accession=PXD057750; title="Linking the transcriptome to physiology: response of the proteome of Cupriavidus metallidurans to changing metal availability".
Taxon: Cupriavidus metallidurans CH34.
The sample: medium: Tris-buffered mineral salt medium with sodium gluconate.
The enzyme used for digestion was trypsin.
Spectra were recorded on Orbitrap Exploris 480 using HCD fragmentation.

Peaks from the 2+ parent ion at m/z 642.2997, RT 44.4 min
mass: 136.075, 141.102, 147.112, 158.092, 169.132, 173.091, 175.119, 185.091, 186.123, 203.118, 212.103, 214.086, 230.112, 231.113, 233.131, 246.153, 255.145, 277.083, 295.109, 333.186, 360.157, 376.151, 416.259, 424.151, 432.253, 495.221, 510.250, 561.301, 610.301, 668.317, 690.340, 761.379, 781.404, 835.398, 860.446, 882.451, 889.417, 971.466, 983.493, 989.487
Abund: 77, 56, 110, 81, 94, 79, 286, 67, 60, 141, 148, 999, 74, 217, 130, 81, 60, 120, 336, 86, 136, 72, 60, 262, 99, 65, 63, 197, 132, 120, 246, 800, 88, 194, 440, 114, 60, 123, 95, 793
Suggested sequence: FM[Oxidation]EVAEEVSAR (very high, 99%)
PTMs: oxidation on M2 | Molecular formula: C54H86N14O20S | Calculated mass: 1282.5864 Da | Error: -1.2 ppm | Bonds covered: 9 of 10 | Protein: Ribosomal protein uS12 methylthiotransferase RimO (rimO, Q1LNN2) | Observed mass: 1282.585 Da | Stretches of unproven order: F1-M2
Marked peaks: 158.092: y(1)-NH3+ | 175.119: y(1)+ | 231.113: b(2)-CH4SO+ | 246.153: y(2)+ | 277.083: int M[Oxidation]E | 295.109: b(2)+ | 333.186: y(3)+ | 360.157: b(3)-CH4SO+ | 376.151: int M[Oxidation]EV | 424.151: b(3)+ | 432.253: y(4)+ | 561.301: y(5)+ | 610.301: prec-CH4SO++ | 690.340: y(6)+ | 761.379: y(7)+ | 860.446: y(8)+ | 971.466: y(9)-H2O+ | 989.487: y(9)+